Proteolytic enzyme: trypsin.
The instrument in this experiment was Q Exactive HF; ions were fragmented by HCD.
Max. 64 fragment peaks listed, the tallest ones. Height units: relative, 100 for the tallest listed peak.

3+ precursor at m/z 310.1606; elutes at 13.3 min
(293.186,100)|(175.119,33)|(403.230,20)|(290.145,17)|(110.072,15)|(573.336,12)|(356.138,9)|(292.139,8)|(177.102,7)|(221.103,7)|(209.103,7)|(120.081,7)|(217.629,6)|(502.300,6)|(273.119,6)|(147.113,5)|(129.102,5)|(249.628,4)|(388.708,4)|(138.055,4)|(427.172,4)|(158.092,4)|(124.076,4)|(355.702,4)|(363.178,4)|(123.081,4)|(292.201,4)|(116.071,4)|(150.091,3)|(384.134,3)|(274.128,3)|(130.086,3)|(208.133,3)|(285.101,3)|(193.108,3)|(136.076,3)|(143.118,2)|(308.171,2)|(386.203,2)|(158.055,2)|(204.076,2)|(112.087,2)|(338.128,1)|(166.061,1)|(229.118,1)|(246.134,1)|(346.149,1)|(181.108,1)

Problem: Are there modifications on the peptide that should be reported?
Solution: The answer is yes: oxidation on M3.

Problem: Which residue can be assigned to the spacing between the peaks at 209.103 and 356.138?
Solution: The spacing comes out at 147.035. That corresponds to methionine (M) with oxidation, residue mass 147.035.

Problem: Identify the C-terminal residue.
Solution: Lysine, i.e. K.

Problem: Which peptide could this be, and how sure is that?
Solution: HAM(ox)NIAQK
Probability correct: 0.90

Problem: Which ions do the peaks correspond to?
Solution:
y1	147.11
y5	573.34
b2	209.10
b3	356.14
b5^2+	292.14
y1-H2O	129.10
y1-NH3	130.09
b3-H2O	338.13
a2	181.11
immonium H	110.07

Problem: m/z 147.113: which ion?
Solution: Identity of m/z 147.113: y1 - the last residue (K), charge 1+.